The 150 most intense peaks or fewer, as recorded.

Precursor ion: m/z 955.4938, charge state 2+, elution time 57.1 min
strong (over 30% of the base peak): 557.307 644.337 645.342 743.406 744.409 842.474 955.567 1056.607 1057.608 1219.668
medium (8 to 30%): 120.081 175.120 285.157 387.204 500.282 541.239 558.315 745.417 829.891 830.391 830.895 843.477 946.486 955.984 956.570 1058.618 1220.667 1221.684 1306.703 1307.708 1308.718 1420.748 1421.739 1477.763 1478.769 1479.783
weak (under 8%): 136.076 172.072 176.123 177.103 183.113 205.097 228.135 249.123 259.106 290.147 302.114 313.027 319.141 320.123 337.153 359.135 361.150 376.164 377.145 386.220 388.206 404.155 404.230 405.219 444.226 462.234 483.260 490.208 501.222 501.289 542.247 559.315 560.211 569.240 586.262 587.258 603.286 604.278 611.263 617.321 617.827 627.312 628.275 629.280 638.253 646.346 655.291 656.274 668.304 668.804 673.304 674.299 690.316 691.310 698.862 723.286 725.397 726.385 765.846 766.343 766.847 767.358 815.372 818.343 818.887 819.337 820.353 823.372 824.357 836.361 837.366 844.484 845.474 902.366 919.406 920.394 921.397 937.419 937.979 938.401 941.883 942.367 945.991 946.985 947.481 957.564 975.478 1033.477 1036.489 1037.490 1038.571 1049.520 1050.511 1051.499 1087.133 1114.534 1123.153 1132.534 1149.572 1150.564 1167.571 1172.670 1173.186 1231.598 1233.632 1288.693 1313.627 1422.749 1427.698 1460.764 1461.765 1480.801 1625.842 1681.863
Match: LNGFGNSYTLVVSGPLDR with an M+1 precursor (50%); alternatively LN(deam)GFGNSYTLVVSGPLDR (40%)
Organism: Homo sapiens
Precursor neutral mass: 1908.973 Da (M+1 peak)
Fragment matches, taking the likeliest candidate:
120.081,imm(F)
136.076,imm(Y)
172.072,int(NG)
175.120,y1
176.123,y1 iso1
177.103,int(GF-CO)
205.097,int(GF)
228.135,b2
259.106,int(GNS)
285.157,b3
290.147,y2
319.141,int(NGF)
376.164,int(NGFG)
483.260,y4-NH3
500.282,y4
501.289,y4 iso1
557.307,y5
586.262,b6-NH3
603.286,b6
627.312,y6-NH3
644.337,y6
645.342,y6 iso1
646.346,y6 iso2
673.304,b7-NH3
690.316,b7
725.397,y7-H2O
726.385,y7-NH3
743.406,y7
744.409,y7 iso1
745.417,y7 iso2
836.361,b8-NH3
837.366,b8-NH3 iso1
842.474,y8
843.477,y8 iso1
844.484,y8 iso2
937.419,b9-NH3
945.991,precursor-H2O^2
946.486,precursor-NH3^2
946.985,precursor-NH3^2 iso1
947.481,precursor-NH3^2 iso2
1049.520,b10-H2O
1056.607,y10
1057.608,y10 iso1
1058.618,y10 iso2
1149.572,b11-NH3
1219.668,y11
1220.667,y11 iso1
1288.693,y12-H2O
1306.703,y12
1307.708,y12 iso1
1308.718,y12 iso2
1420.748,y13
1421.739,y13 iso1
1422.749,y13 iso2
1477.763,y14
1478.769,y14 iso1
1479.783,y14 iso2
1681.863,y16

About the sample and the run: In terms of species, the sample is from Homo sapiens. For digestion, trypsin was used. Fragmentation was done with HCD.